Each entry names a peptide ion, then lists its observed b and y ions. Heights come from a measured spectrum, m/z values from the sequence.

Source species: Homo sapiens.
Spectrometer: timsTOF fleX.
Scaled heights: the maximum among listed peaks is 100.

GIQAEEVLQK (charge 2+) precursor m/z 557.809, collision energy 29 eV
275.171 86 y2
299.171 33 b3
370.208 66 b4
388.255 41 y3
487.324 71 y4
499.251 100 b5
616.366 45 y5
628.294 33 b6
727.362 63 b7
745.409 78 y6
816.446 58 y7
840.446 10 b8
944.505 65 y8
968.505 11 b9

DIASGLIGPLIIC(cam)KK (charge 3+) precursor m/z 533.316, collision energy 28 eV
229.118 28 b2
300.155 43 b3
387.187 17 b4
435.238 36 y3
444.209 51 b5
464.786 100 y8^2
521.328 56 y9^2
548.323 68 y4
557.293 46 b6
577.870 35 y10^2
649.897 43 y12^2
661.407 30 y5
685.415 65 y13^2
774.491 43 y6
871.543 48 y7
928.565 42 y8
1041.649 21 y9

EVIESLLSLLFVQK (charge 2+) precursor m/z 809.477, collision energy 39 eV
275.171 70 y2
342.202 28 b3
374.240 38 y3
471.245 40 b4
521.308 100 y4
558.277 38 b5
634.392 31 y5
671.361 38 b6
747.476 43 y6
784.445 29 b7
834.508 81 y7
871.477 36 b8
947.592 82 y8
984.561 57 b9
1060.677 31 y9
1097.645 33 b10
1147.708 23 y10
1244.714 32 b11
1276.751 25 y11
1389.835 44 y12

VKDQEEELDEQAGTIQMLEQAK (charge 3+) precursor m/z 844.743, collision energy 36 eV
346.208 33 y3
471.256 25 b4
475.251 39 y4
480.763 50 y8^2
559.797 51 y10^2
588.335 28 y5
600.299 38 b5
608.272 48 b10^2
659.345 45 y12^2
672.302 27 b11^2
707.820 50 b12^2
719.376 13 y6
729.341 38 b6
736.331 30 b13^2
786.855 38 b14^2
843.397 33 b15^2
847.434 56 y7
858.384 29 b7
902.443 33 y16^2
907.426 31 b16^2
960.518 100 y8
971.468 28 b8
972.946 70 b17^2
1029.488 50 b18^2
1031.486 25 y18^2
1061.566 28 y9
1086.495 24 b9
1094.010 56 b19^2
1118.587 86 y10
1189.625 17 y11
1193.558 41 b21^2
1215.538 15 b10
1317.683 17 y12
1343.596 17 b11

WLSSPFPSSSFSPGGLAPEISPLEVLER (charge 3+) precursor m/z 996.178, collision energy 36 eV
304.162 32 y2
387.203 17 b3
417.246 40 y3
474.235 34 b4
528.308 33 y9^2
571.287 31 b5
641.356 100 y11^2
645.357 33 y5
676.875 59 y12^2
718.356 13 b6
838.965 47 y16^2
855.493 30 y7
882.481 54 y17^2
942.525 48 y8
989.473 45 b9
999.531 40 y19^2
1055.609 40 y9
1076.505 6 b10
1184.652 6 y10
1223.573 16 b11
1281.705 34 y11
1310.605 34 b12
1352.742 39 y12

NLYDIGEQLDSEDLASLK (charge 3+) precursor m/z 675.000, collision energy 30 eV
391.198 37 b3
418.266 54 y4
489.243 54 y9^2
506.225 97 b4
609.814 91 y11^2
619.309 44 b5
646.377 21 y6
676.330 62 b6
702.846 46 y13^2
775.420 49 y7
805.373 49 b7
862.452 42 y8
898.433 50 y16^2
933.431 29 b8
977.479 100 y9
1090.563 54 y10
1404.685 28 y13

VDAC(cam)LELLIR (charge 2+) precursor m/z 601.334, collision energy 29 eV
446.170 47 b4
514.371 63 y4
643.414 100 y5
756.498 62 y6
914.465 42 b8
916.528 45 y7
987.566 24 y8
1102.593 43 y9

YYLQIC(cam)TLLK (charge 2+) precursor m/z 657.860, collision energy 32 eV
327.134 91 b2
373.281 66 y3
474.329 99 y4
568.277 79 b4
634.359 45 y5
681.361 69 b5
747.443 92 y6
875.502 61 y7
942.439 58 b7
988.586 100 y8
1151.649 39 y9

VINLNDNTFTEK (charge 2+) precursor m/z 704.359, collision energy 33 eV
327.203 96 b3
440.287 28 b4
554.330 48 b5
625.319 18 y5
669.357 54 b6
739.362 30 y6
783.400 17 b7
854.389 19 y7
968.432 100 y8
1081.516 48 y9
1132.563 25 b10
1195.559 54 y10
1308.643 43 y11

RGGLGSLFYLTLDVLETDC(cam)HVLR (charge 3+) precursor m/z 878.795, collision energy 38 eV
387.271 66 y3
524.330 60 y4
571.785 73 y9^2
583.322 53 b11^2
641.373 44 b7
684.361 53 y5
697.377 76 b13^2
735.375 61 y12^2
746.912 18 b14^2
785.898 41 y13^2
788.441 26 b8
799.388 8 y6
803.454 70 b15^2
867.975 47 b16^2
900.436 62 y7
951.505 33 b9
1029.478 100 y8
1056.027 51 b19^2
1064.589 51 b10
1124.557 48 b20^2
1142.562 34 y9
1165.636 52 b11
1182.617 28 y20^2
1241.631 55 y10
1278.720 33 b12
1356.658 47 y11
1393.747 31 b13
1570.789 42 y13

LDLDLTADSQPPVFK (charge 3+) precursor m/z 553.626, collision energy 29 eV
457.229 31 b4
490.302 100 y4
570.313 47 b5
587.355 75 y5
601.824 46 y11^2
671.361 44 b6
715.414 17 y6
802.446 35 y7
857.425 16 b8
917.473 46 y8
944.457 37 b9
988.510 17 y9
1089.557 35 y10

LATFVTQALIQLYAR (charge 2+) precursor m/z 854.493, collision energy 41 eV
409.219 10 y3
433.245 22 b4
522.303 22 y4
532.313 45 b5
650.362 100 y5
761.419 37 b7
763.446 58 y6
832.456 44 b8
876.530 53 y7
945.540 40 b9
947.567 20 y8
1075.626 30 y9
1176.674 52 y10

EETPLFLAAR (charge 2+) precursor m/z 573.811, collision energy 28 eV
317.193 100 y3
430.277 43 y4
577.346 88 y5
690.430 76 y6
787.482 72 y7
830.429 96 b7